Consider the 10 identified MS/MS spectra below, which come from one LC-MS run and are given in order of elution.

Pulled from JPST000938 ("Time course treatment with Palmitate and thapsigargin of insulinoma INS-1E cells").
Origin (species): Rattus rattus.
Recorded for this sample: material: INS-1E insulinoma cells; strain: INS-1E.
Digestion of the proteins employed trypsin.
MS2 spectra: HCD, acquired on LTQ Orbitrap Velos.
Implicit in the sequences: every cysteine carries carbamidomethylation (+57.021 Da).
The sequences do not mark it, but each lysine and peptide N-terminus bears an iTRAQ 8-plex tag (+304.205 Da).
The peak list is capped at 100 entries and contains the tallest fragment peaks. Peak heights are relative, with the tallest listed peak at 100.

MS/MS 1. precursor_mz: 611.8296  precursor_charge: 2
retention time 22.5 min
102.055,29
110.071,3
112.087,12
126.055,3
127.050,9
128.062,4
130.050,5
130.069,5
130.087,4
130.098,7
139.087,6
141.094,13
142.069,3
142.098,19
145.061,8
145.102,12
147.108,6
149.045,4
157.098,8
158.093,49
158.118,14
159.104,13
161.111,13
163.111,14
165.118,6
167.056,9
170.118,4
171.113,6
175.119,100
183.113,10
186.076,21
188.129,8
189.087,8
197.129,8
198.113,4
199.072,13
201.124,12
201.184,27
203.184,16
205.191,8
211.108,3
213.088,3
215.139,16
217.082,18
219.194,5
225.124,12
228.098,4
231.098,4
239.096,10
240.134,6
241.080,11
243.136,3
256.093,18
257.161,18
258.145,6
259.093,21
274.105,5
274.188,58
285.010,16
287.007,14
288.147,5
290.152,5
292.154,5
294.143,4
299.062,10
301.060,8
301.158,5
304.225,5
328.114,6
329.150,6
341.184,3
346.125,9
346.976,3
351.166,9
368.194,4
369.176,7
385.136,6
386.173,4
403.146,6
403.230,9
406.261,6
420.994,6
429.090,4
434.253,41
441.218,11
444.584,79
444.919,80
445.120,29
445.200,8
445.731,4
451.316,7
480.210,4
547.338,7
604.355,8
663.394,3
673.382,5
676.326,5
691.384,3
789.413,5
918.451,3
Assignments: 175.119 [y1 +R] | 274.188 [y2 +V] | 403.230 [y3 +E] | 676.326 [y6 +GSE] | 789.413 [y7 +L] | 434.253 [b1 +E] | 547.338 [b2 +L] | 604.355 [b3 +G] | 691.384 [b4 +S] | 158.093 [y1-NH3] | 257.161 [y2-NH3] | 673.382 [b4-H2O] | 406.261 [a1] | 663.394 [a4] | 240.134 [LGS-H2O internal] | 256.093 [GSE-H2O internal] | 258.145 [LGS internal] | 274.105 [GSE internal] | 328.114 [SEE-H2O internal] | 346.125 [SEE internal] | 403.146 [GSEE internal] | 102.055 [immonium E] | 112.087 [immonium R-NH3]
Possible identities:
#1 ELGSEEVR, probability 99%
Cleavages seen: 7 of 7; Source protein: Zinc finger and BTB domain-containing protein 14 (Zbtb14, F1LMU5); Order not fixed by the main ion series: none

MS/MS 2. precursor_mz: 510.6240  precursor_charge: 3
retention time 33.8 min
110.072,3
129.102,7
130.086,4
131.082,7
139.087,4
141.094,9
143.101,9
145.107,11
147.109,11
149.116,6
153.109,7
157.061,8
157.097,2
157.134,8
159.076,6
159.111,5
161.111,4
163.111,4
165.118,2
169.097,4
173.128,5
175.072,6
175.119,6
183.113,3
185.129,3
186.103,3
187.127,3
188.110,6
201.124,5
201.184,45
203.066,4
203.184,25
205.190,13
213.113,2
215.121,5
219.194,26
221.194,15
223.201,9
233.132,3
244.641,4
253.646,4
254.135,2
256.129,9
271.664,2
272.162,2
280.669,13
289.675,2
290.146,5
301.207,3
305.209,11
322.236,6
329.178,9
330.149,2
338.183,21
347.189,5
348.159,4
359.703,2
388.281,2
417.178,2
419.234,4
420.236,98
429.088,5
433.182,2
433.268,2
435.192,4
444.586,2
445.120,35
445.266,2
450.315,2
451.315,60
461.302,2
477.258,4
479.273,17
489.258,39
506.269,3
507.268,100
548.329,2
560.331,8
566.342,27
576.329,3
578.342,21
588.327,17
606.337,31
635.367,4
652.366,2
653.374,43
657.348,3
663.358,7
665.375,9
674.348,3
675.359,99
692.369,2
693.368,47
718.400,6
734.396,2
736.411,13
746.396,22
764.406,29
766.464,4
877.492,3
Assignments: 451.315 [y1 +K] | 566.342 [y2 +D] | 653.374 [y3 +S] | 766.464 [y4 +L] | 420.236 [b1 +D] | 507.268 [b2 +S] | 606.337 [b3 +V] | 693.368 [b4 +S] | 764.406 [b5 +A] | 877.492 [b6 +L] | 548.329 [y2-H2O] | 635.367 [y3-H2O] | 489.258 [b2-H2O] | 588.327 [b3-H2O] | 675.359 [b4-H2O] | 746.396 [b5-H2O] | 479.273 [a2] | 578.342 [a3] | 665.375 [a4] | 736.411 [a5] | 131.082 [SA-CO internal] | 157.134 [AL-CO internal] | 159.076 [SA internal] | 173.128 [LS-CO internal] | 175.072 [SD-CO internal] | 183.113 [LS-H2O internal] | 185.129 [AL internal] | 201.124 [LS internal] | 203.066 [SD internal] | 272.162 [SAL internal] | 305.209 [whole tag]
Possible identities:
#1 DSVSALSDK, probability 99%
Cleavages seen: 8 of 8; Order not fixed by the main ion series: none

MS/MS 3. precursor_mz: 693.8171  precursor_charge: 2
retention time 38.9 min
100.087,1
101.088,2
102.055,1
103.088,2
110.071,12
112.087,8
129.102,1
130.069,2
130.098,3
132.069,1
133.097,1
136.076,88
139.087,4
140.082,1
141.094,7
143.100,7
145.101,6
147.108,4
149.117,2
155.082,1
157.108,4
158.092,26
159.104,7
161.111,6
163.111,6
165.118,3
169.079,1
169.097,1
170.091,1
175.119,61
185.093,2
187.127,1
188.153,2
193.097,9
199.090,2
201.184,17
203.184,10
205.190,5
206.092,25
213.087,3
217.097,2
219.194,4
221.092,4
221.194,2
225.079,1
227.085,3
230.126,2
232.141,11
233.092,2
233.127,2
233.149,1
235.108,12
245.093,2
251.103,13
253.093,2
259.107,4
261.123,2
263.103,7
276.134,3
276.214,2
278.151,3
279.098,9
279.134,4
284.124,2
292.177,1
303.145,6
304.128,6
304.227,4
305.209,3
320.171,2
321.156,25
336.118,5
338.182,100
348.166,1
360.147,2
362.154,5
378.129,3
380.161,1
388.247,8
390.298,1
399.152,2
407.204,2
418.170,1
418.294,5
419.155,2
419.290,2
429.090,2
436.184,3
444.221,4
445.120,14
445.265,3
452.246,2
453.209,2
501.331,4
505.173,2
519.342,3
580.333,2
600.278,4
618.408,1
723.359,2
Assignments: 175.119 [y1 +R] | 338.182 [y2 +Y] | 453.209 [y3 +D] | 600.278 [y4 +F] | 452.246 [b1 +M(+15.99)] | 157.108 [y1-H2O] | 158.092 [y1-NH3] | 320.171 [y2-H2O] | 321.156 [y2-NH3] | 436.184 [y3-NH3] | 445.265 [b2-CH4SO] | 723.359 [b4-CH4SO] | 193.097 [GY-CO internal] | 221.092 [GY internal] | 235.108 [DF-CO internal] | 251.103 [YD-CO internal] | 263.103 [DF internal] | 279.098 [YD internal] | 336.118 [GYD internal] | 378.129 [DFD internal] | 112.087 [immonium R-NH3] | 136.076 [immonium Y] | 305.209 [whole tag]
Possible identities:
#1 M(+15.99)GYDFDYR, probability 99%
Cleavages seen: 5 of 7; Source protein: Adenylate cyclase type 9 (Adcy9, M0R5U4); Order not fixed by the main ion series: G2-D4

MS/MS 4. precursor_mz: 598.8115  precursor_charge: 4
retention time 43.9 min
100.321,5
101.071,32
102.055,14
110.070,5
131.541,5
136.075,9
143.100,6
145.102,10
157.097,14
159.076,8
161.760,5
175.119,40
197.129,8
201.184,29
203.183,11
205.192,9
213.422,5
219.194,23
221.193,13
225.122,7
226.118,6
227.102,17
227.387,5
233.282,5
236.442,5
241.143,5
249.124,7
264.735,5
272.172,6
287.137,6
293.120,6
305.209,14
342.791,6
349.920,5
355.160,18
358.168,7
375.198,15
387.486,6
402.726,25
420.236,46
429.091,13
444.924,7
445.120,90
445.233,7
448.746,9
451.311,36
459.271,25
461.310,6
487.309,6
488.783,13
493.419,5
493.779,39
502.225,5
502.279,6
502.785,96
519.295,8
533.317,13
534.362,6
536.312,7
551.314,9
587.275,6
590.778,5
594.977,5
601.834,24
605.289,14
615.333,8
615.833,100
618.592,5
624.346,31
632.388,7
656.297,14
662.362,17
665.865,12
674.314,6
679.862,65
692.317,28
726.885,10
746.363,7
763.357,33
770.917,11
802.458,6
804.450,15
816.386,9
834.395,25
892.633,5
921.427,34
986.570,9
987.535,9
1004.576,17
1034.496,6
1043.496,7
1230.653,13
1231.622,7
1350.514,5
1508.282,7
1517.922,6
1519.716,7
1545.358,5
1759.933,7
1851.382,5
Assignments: 175.119 [y1 +R] | 375.198 [y3 +AE] | 605.289 [y5 +TE] | 692.317 [y6 +S] | 763.357 [y7 +A] | 834.395 [y8 +A] | 921.427 [y9 +S] | 1034.496 [y10 +L] | 420.236 [b1 +D] | 804.450 [b4 +RVE] | 402.726 [b4^2] | 459.271 [b5^2 +I] | 1004.576 [b6 +S] | 502.785 [b6^2] | 551.314 [b7^2 +P] | 1230.653 [b8 +E] | 615.833 [b8^2] | 679.862 [b9^2 +Q] | 287.137 [y2-NH3] | 358.168 [y3-NH3] | 587.275 [y5-H2O] | 674.314 [y6-H2O] | 816.386 [y8-H2O] | 987.535 [b6-NH3] | 493.779 [b6-H2O^2] | 770.917 [b11-H2O^2] | 159.076 [SA internal] | 227.102 [PE internal] | 355.160 [PEQ internal] | 101.071 [immonium Q] | 102.055 [immonium E] | 305.209 [whole tag]
Possible identities:
#1 DRVEISPEQLSAASTEAER, probability 99%
Cleavages seen: 14 of 18; Source protein: Lys-63-specific deubiquitinase BRCC36 (Brcc3, B2RYM5); Order not fixed by the main ion series: R2-E4, T15-E16, A17-E18

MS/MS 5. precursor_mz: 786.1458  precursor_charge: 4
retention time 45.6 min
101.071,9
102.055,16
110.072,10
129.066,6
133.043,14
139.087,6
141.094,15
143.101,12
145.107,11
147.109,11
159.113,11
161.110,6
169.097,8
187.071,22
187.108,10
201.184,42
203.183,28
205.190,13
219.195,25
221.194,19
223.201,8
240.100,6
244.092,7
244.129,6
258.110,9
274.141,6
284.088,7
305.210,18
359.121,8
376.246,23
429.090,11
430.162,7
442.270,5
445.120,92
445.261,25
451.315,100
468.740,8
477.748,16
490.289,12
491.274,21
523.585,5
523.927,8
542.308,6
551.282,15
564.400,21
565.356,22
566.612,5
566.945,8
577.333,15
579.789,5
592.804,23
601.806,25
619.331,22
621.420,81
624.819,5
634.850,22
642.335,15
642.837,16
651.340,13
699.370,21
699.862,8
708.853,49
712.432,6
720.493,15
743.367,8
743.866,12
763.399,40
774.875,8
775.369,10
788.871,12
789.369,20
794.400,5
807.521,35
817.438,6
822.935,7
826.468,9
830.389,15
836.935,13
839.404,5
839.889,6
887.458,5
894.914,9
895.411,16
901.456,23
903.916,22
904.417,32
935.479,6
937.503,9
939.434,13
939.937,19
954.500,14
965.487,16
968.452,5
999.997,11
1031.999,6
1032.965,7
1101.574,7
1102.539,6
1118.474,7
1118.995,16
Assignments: 451.315 [y1 +K] | 564.400 [y2 +I] | 621.420 [y3 +G] | 720.493 [y4 +V] | 807.521 [y5 +S] | 376.246 [b1 +A] | 490.289 [b2 +N] | 619.331 [b3 +E] | 817.438 [b5 +PT] | 954.500 [b6 +H] | 477.748 [b6^2] | 1101.574 [b7 +F] | 551.282 [b7^2] | 601.806 [b8^2 +T] | 651.340 [b9^2 +V] | 708.853 [b10^2 +D] | 788.871 [b11^2 +C] | 839.404 [b12^2 +T] | 903.916 [b13^2 +E] | 939.434 [b14^2 +A] | 1118.474 [b18^2] | 699.370 [b4-NH3] | 468.740 [b6-H2O^2] | 592.804 [b8-H2O^2] | 642.335 [b9-H2O^2] | 642.837 [b9-NH3^2] | 699.862 [b10-H2O^2] | 830.389 [b12-H2O^2] | 894.914 [b13-H2O^2] | 895.411 [b13-NH3^2] | 101.071 [AG-CO internal] | 129.066 [AG internal] | 159.113 [VS-CO internal] | 169.097 [VS-H2O internal] | 187.071 [GE internal] | 187.108 [VS internal] | 240.100 [EAG-H2O internal] | 244.092 [NE internal] | 244.129 [SVG internal] | 258.110 [EAG internal] | 359.121 [GEGD internal] | 102.055 [immonium E] | 110.072 [immonium H] | 133.043 [immonium C(cam)] | 305.210 [whole tag] | 789.369 [b11^2+i] | 904.417 [b13^2+i] | 939.937 [b14^2+i] | 1118.995 [b18^2+i]
Possible identities:
#1 ANEPTHFTVDCTEAGEGDVSVGIK, probability 99%
Cleavages seen: 19 of 23; Source protein: Filamin B (Flnb, A0A0G2JXT8); Order not fixed by the main ion series: P4-T5, G15-D18

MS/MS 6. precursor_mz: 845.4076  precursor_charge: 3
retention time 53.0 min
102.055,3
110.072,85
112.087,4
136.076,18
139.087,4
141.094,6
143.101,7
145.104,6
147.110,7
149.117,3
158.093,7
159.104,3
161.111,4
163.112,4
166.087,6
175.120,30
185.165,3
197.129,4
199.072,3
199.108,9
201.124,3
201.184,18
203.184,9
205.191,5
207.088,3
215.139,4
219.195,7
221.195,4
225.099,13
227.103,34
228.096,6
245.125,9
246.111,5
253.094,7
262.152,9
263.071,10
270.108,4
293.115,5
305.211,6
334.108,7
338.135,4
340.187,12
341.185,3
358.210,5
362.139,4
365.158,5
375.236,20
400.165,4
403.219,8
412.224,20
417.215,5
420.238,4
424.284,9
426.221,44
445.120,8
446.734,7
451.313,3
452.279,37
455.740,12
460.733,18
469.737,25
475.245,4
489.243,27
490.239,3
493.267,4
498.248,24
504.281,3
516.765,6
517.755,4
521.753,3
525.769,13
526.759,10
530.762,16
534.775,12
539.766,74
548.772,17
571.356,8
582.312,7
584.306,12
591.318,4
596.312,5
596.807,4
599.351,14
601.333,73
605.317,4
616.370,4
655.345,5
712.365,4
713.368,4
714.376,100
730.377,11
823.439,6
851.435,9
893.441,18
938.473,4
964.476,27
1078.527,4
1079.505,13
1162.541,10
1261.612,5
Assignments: 175.120 [y1 +R] | 262.152 [y2 +S] | 375.236 [y3 +I] | 504.281 [y4 +E] | 601.333 [y5 +P] | 730.377 [y6 +E] | 893.441 [y7 +Y] | 964.476 [y8 +A] | 1079.505 [y9 +D] | 452.279 [b1 +F] | 599.351 [b2 +F] | 714.376 [b3 +D] | 851.435 [b4 +H] | 426.221 [b4^2] | 938.473 [b5 +S] | 469.737 [b5^2] | 498.248 [b6^2 +G] | 548.772 [b7^2 +T] | 605.317 [b8^2 +L] | 158.093 [y1-NH3] | 245.125 [y2-NH3] | 358.210 [y3-NH3] | 584.306 [y5-NH3] | 712.365 [y6-H2O] | 1162.541 [y10-CH4SO] | 1261.612 [y11-CH4SO] | 417.215 [b4-H2O^2] | 460.733 [b5-H2O^2] | 489.243 [b6-H2O^2] | 1078.527 [b7-H2O] | 539.766 [b7-H2O^2] | 596.312 [b8-H2O^2] | 424.284 [a1] | 571.356 [a2] | 823.439 [a4] | 197.129 [TL-H2O internal] | 199.108 [EP-CO internal] | 201.124 [IS internal] | 207.088 [HS-H2O internal] | 215.139 [TL internal] | 225.099 [HS internal] | 227.103 [EP internal] | 228.096 [SGT-H2O internal] | 246.111 [SGT internal] | 253.094 [DH internal] | 263.071 [M(+15.99)D internal] | 293.115 [YE internal] | 334.108 [M(+15.99)DA internal] | 340.187 [PEI internal] | 362.139 [VM(+15.99)D internal] | 400.165 [FDH internal] | 102.055 [immonium E] | 110.072 [immonium H] | 112.087 [immonium R-NH3] | 136.076 [immonium Y] | 305.211 [whole tag] | 341.185 [PEI internal+i] | 596.807 [b8-H2O^2+i]
Possible identities:
#1 FFDHSGTLVM(+15.99)DAYEPEISR, probability 99%
Cleavages seen: 17 of 18; Source protein: Signal peptidase complex subunit 2 (Spcs2, D3ZD11); Order not fixed by the main ion series: V9-M10

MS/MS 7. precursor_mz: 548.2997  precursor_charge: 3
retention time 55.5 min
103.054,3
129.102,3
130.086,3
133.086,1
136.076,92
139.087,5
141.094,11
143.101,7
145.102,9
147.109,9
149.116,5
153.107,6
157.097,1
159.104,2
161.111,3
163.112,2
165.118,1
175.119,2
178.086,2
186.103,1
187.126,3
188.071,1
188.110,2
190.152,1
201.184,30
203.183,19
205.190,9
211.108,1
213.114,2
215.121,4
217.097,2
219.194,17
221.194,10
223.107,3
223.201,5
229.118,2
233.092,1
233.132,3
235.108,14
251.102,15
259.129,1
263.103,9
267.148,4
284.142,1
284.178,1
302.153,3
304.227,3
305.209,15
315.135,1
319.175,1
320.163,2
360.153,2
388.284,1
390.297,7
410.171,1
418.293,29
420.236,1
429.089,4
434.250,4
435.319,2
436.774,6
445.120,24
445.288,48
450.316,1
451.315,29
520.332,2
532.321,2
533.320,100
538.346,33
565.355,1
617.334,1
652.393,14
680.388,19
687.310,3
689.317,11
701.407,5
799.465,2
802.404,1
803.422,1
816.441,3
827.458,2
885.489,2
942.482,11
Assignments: 451.315 [y1 +K] | 538.346 [y2 +S] | 701.407 [y3 +Y] | 816.441 [y4 +D] | 418.293 [b1 +I] | 533.320 [b2 +D] | 680.388 [b3 +F] | 827.458 [b4 +F] | 942.482 [b5 +D] | 520.332 [y2-H2O] | 390.297 [a1] | 652.393 [a3] | 799.465 [a4] | 223.107 [YS-CO internal] | 233.092 [YS-H2O internal] | 235.108 [DF-CO internal] | 251.102 [YS internal] | 263.103 [DF internal] | 410.171 [DFF internal] | 136.076 [immonium Y] | 305.209 [whole tag]
Possible identities:
#1 IDFFDYSK, probability 99%
Cleavages seen: 7 of 7; Source protein: Ring finger protein 216 (Rnf216, A0ABK0L925); Order not fixed by the main ion series: none

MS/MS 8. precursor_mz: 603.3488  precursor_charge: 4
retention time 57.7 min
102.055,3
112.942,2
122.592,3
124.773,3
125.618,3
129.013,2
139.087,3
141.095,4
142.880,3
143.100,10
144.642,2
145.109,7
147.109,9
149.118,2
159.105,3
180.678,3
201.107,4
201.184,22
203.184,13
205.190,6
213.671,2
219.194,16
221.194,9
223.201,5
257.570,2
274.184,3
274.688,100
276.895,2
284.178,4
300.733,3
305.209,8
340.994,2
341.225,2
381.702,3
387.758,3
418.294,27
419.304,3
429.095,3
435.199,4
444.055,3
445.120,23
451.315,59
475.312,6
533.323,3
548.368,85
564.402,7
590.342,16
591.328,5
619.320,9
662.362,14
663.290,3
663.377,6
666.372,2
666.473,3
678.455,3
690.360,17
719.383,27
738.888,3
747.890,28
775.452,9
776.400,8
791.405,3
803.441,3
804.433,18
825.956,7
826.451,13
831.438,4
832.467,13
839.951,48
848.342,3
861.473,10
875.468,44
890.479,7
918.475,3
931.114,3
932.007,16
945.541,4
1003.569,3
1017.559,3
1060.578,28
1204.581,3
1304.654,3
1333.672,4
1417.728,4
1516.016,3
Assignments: 451.315 [y1 +K] | 548.368 [y2 +P] | 274.688 [y2^2] | 418.294 [b1 +L] | 475.312 [b2 +G] | 590.342 [b3 +D] | 719.383 [b4 +E] | 832.467 [b5 +I] | 945.541 [b6 +L] | 1060.578 [b7 +D] | 747.890 [b10^2 +YRD] | 804.433 [b11^2 +L] | 839.951 [b12^2 +A] | 875.468 [b13^2 +A] | 932.007 [b14^2 +L] | 738.888 [b10-H2O^2] | 831.438 [b12-NH3^2] | 435.199 [DYR internal] | 102.055 [immonium E] | 305.209 [whole tag] | 419.304 [b1+i]
Possible identities:
#1 LGDEILDYRDLAALPK, probability 99%
Cleavages seen: 13 of 15; Order not fixed by the main ion series: Y8-D10

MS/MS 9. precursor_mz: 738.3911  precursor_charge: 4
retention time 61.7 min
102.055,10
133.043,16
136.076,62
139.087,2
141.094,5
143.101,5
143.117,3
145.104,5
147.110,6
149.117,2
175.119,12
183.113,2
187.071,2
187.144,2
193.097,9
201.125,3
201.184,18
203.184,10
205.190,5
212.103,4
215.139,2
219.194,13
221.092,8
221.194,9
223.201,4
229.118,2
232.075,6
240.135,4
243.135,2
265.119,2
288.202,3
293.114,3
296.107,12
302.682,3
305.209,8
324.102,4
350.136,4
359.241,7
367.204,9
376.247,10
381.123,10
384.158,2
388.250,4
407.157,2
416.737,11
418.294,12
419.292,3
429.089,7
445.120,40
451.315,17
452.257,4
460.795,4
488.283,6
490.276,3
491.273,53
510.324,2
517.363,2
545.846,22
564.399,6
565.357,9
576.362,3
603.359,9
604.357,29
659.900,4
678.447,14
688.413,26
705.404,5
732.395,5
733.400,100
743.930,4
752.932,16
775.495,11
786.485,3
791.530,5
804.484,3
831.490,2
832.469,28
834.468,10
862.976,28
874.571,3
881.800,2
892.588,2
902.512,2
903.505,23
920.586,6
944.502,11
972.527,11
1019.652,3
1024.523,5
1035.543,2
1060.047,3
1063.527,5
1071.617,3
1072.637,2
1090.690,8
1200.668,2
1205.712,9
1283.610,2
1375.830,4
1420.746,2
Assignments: 175.119 [y1 +R] | 288.202 [y2 +L] | 359.241 [y3 +A] | 488.283 [y4 +E] | 920.586 [y5 +K] | 460.795 [y5^2] | 1019.652 [y6 +V] | 510.324 [y6^2] | 1090.690 [y7 +A] | 545.846 [y7^2] | 1205.712 [y8 +D] | 603.359 [y8^2] | 659.900 [y9^2 +I] | 1375.830 [y10 +G] | 688.413 [y10^2] | 752.932 [y11^2 +E] | 834.468 [y12^2 +Y] | 862.976 [y13^2 +G] | 944.502 [y14^2 +Y] | 1024.523 [y15^2 +C] | 1060.047 [y16^2 +A] | 376.247 [b1 +A] | 491.273 [b2 +D] | 604.357 [b3 +I] | 733.400 [b4 +E] | 832.469 [b5 +V] | 903.505 [b6 +A] | 1063.527 [b7 +C] | 1283.610 [b9 +YG] | 743.930 [y11-H2O^2] | 576.362 [a3] | 705.404 [a4] | 804.484 [a5] | 1035.543 [a7] | 187.071 [EG internal] | 193.097 [YG-CO internal] | 201.125 [DI-CO internal] | 215.139 [IE-CO internal] | 221.092 [YG internal] | 229.118 [DI internal] | 232.075 [AC internal] | 243.135 [IE internal] | 265.119 [YE-CO internal] | 293.114 [YE internal] | 296.107 [CY-CO internal] | 324.102 [CY internal] | 350.136 [GYE internal] | 381.123 [CYG internal] | 384.158 [YGY internal] | 407.157 [GYEG internal] | 102.055 [immonium E] | 133.043 [immonium C(cam)] | 136.076 [immonium Y] | 305.209 [whole tag]
Possible identities:
#1 ADIEVACYGYEGIDAVKEALR, probability 99%
Cleavages seen: 20 of 20; Source protein: Eukaryotic translation initiation factor 2 subunit 1 (Eif2s1, P68101); Order not fixed by the main ion series: none

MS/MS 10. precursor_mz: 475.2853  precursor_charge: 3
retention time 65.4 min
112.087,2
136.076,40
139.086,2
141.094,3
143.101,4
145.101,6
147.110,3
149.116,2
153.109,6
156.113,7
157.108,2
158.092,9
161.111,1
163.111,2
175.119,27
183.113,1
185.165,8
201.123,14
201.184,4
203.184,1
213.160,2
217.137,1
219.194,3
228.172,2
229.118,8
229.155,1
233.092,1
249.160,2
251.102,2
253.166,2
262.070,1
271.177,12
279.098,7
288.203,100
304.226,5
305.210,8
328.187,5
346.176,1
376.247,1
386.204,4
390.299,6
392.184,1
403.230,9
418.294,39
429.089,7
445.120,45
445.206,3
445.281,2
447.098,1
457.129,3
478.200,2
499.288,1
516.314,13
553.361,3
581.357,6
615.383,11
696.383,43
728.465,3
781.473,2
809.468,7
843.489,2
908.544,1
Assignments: 175.119 [y1 +R] | 288.203 [y2 +L] | 403.230 [y3 +D] | 516.314 [y4 +I] | 615.383 [y5 +V] | 728.465 [y6 +L] | 843.489 [y7 +D] | 418.294 [b1 +L] | 581.357 [b2 +Y] | 696.383 [b3 +D] | 809.468 [b4 +L] | 908.544 [b5 +V] | 157.108 [y1-H2O] | 158.092 [y1-NH3] | 271.177 [y2-NH3] | 386.204 [y3-NH3] | 499.288 [y4-NH3] | 390.299 [a1] | 553.361 [a2] | 781.473 [a4] | 185.165 [LV-CO internal] | 201.123 [DL-CO internal] | 213.160 [LV internal] | 229.118 [DL internal] | 251.102 [YD-CO internal] | 279.098 [YD internal] | 328.187 [DLV internal] | 392.184 [YDL internal] | 112.087 [immonium R-NH3] | 136.076 [immonium Y] | 305.210 [whole tag]
Possible identities:
#1 LYDLVIDLR, probability 99%
Cleavages seen: 8 of 8; Order not fixed by the main ion series: none